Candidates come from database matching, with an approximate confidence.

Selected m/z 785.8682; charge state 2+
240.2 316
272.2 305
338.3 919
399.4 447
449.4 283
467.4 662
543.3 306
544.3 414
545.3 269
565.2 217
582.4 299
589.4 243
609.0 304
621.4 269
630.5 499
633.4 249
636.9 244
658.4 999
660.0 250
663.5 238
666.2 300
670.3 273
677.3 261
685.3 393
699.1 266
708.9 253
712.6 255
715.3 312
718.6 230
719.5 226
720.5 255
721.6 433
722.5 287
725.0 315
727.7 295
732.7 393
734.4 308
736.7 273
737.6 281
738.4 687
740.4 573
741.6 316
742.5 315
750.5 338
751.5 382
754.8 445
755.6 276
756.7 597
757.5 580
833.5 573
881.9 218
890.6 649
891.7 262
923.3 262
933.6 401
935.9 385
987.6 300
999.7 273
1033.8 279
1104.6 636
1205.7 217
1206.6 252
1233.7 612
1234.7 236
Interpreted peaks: 338.3 (y2); 449.4 (y3-18); 467.4 (y3); 544.3 (y8(2+)); 582.4 (y4); 621.4 (b6); 636.9 (y10(2+)); 699.1 (b12(2+)); 718.6 (b7); 720.5 (y5-18 or y12-18(2+)); 738.4 (y5); 833.5 (b8); 1104.6 (b10); 1233.7 (b11); 1234.7 (b11 isotope)
Call: LANANHPDRDEYR [0.99]
Modifications: none | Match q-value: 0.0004 | Neutral mass: 1569.722 Da | Order not shown by the fragments: L1-N3, A4-N5

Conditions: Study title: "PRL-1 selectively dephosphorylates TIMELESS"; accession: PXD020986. Sample: Drosophila melanogaster. The sample: strain: S2; material: cells, immunoprecipitated gel band. The enzyme used for digestion was trypsin. Tandem mass spectra were obtained on LTQ Orbitrap Elite by means of CID fragmentation. Fragment tolerance: 0.5 m/z.